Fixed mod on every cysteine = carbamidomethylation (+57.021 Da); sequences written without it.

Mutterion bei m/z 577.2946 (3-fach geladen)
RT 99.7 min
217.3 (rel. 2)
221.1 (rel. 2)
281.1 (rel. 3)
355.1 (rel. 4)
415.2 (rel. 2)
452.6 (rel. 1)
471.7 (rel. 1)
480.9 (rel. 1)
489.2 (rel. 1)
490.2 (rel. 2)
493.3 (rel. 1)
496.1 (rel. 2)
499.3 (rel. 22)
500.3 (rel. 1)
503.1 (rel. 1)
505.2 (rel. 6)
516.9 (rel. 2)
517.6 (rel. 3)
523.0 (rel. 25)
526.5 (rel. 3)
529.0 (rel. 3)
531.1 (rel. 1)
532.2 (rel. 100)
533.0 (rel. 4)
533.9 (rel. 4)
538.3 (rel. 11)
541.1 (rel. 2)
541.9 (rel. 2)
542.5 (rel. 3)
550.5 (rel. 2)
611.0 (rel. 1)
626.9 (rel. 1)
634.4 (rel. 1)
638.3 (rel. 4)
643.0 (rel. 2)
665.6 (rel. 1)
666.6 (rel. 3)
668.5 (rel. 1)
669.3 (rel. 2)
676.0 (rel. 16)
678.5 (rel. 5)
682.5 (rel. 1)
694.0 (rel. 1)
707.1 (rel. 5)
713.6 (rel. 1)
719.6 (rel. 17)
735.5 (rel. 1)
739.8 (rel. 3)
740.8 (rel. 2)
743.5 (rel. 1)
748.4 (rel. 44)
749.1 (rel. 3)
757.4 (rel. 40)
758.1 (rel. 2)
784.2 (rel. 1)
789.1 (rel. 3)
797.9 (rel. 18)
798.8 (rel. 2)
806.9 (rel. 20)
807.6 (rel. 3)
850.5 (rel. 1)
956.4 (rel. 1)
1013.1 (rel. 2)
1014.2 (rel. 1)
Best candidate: CADLWPRIASNAGTVV, probability 90%
Calculated monoisotopic mass: 1728.8617 Da
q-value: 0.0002
Protein: Large ribosomal subunit protein uL14A (rpl2301, P0CT60)
Protein positions: 124-139
Precursor neutral mass: 1728.862 Da
Fragment assignments: [(643.0, "b11^2"), (678.5, "b12^2"), (707.1, "b13^2"), (748.4, "b14-H2O^2"), (757.4, "b14^2"), (797.9, "b15-H2O^2"), (806.9, "b15^2")]

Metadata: Organism(s): Schizosaccharomyces pombe OY26. Conditions of this sample: strain: oy26; material: whole cell lysate; extract: in-gel digest with GluC. Proteolysis: Glu-C. Instrument: LTQ Orbitrap Elite; fragmentation: CID. Fragments were measured at unit resolution, so match them within 0.5 m/z.